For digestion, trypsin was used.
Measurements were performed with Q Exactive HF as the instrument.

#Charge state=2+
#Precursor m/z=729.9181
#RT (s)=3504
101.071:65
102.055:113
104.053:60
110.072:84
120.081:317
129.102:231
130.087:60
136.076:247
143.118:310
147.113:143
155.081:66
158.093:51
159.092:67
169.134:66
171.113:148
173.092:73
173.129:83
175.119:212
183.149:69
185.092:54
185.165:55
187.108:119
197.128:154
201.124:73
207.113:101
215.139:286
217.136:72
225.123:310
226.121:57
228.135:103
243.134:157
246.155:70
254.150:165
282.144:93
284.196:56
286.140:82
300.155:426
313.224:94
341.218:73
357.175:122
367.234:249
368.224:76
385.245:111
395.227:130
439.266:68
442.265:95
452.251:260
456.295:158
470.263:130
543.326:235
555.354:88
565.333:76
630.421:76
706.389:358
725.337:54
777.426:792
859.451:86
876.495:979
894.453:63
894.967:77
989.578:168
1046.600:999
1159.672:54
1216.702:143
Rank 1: ELGIGIVAYSPLGR(+14.02)
Estimated confidence: 0.25
Close rivals: none in contention
Assignments: a1 (102.055) | Y immonium (136.076) | int. LG-CO (143.118) | int. LG (171.113) | int. SP (185.092) | a2 (215.139) | b2-H2O (225.123) | int. GIG (228.135) | b2 (243.134) | y2 (246.155) | b3-H2O (282.144) | int. LGI (284.196) | b3 (300.155) | int. LGIG (341.218) | b4-H2O (395.227) | y4-NH3 (439.266) | a5 (442.265) | b5-H2O (452.251) | y4 (456.295) | b5 (470.263) | y5 (543.326) | b6-H2O (565.333) | y6 (706.389) | y7 (777.426) | y8 (876.495) | y9 (989.578) | y10 (1046.600) | y12 (1216.702)